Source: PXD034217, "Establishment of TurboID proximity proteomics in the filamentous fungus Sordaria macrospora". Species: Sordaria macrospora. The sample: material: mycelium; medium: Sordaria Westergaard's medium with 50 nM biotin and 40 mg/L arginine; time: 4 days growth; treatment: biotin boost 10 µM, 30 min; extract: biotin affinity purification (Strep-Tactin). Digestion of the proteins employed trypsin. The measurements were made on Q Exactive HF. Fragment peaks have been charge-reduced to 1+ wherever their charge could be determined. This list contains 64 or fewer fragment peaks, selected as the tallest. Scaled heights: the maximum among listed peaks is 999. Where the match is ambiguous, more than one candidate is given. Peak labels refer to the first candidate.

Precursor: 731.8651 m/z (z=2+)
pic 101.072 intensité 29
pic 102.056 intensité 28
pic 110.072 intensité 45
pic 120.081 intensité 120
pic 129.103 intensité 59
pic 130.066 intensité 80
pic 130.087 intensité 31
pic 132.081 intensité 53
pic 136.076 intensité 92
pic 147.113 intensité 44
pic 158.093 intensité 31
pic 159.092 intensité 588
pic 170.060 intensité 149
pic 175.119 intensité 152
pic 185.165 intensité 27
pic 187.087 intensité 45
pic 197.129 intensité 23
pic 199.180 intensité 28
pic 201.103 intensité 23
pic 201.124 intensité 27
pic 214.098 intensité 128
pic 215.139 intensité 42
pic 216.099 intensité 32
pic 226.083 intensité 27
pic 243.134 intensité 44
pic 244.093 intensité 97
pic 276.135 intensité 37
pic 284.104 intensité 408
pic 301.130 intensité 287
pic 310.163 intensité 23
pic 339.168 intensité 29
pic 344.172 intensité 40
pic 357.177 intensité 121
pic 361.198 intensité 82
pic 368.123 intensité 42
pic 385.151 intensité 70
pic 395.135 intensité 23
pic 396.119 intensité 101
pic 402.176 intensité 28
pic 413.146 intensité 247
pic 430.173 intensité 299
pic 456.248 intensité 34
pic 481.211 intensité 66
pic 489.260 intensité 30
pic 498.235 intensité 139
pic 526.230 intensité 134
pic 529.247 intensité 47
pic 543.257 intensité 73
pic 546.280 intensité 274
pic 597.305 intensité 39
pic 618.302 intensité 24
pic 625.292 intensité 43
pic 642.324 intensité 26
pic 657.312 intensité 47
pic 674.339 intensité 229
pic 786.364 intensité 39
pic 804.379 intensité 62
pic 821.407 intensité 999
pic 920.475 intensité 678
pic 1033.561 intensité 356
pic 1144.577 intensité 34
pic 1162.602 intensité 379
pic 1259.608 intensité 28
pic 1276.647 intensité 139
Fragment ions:
821.41 y6
920.48 y7
159.09 imm. W
284.10 b2-NH3
1162.60 y9
1033.56 y8
430.17 b3
301.13 b2
546.28 y4
413.15 b3-NH3
674.34 y5
175.12 y1
1276.65 y10
526.23 b4-NH3
357.18 int NEL
120.08 imm. F
244.09 int NE
361.20 y2
543.26 b4
804.38 y6-NH3
657.31 y5-NH3
243.13 int EL
215.14 int EL-CO
344.17 y2-NH3
276.14 int FQ
456.25 int NELV
216.10 int NE-CO
158.09 y1-NH3
489.26 y3
101.07 imm. Q
339.17 int NEL-H2O
402.18 a3
1259.61 y10-NH3
102.06 imm. E
226.08 int NE-H2O
642.32 b5
ID: WNELVFQGQWR (0.99)
PTMs: none
Calculated mass: 1461.7153 Da
Mass error: +0.2 ppm
Matched intensity: 80%
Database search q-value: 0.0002
Protein: Glutamate synthase [NADH] (SMACR_02431, A0A8S8ZNE8)
Position in protein: 1679-1689
Organism: Sordaria macrospora
Order not fixed by the main ion series: none